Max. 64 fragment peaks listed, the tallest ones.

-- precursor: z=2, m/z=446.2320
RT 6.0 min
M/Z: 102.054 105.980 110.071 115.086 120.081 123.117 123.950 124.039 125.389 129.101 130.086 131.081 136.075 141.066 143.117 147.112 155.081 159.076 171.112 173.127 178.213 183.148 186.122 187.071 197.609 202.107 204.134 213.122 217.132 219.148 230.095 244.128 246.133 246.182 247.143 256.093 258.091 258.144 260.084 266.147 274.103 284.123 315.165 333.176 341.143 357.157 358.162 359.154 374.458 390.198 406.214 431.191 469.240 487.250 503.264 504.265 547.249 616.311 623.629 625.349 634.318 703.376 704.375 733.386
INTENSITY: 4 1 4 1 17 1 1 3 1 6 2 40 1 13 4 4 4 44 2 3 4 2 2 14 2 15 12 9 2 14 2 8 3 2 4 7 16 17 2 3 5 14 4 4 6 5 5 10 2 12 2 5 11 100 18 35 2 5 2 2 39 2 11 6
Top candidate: SAVFPGEGK - 0.99
Chemical formula: C40H62N10O13
Calculated monoisotopic mass: 890.4498 Da
Backbone bonds with an ion: 7 of 8
Order not shown by the fragments: S1-A2
Peak assignments:
147.112 → y1
204.134 → y2
333.176 → y3
390.198 → y4
487.250 → y5
244.128 → y5^2+
634.318 → y6
733.386 → y7
159.076 → b2
258.144 → b3
129.101 → y1-H2O
130.086 → y1-NH3
186.122 → y2-H2O
315.165 → y3-H2O
469.240 → y5-H2O
616.311 → y6-H2O
141.066 → b2-H2O
131.081 → a2
143.117 → internal AV-CO
155.081 → internal PG
171.112 → internal AV
219.148 → internal VF-CO
247.143 → internal VF
284.123 → internal PGE
341.143 → internal PGEG
431.191 → internal FPGE
102.054 → E immonium
120.081 → F immonium
Further peaks fit a co-eluting peptide: GESLPC[Carbamidomethyl]VK, 2+, precursor 445.23. Ions: b2 187.071, y2 246.182, b3 274.103, y3 406.214, y4 503.264, y6 703.376

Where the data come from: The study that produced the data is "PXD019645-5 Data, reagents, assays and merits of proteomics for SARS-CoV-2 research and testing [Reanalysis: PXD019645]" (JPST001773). The protease used was trypsin. Instrument = Orbitrap Fusion Lumos.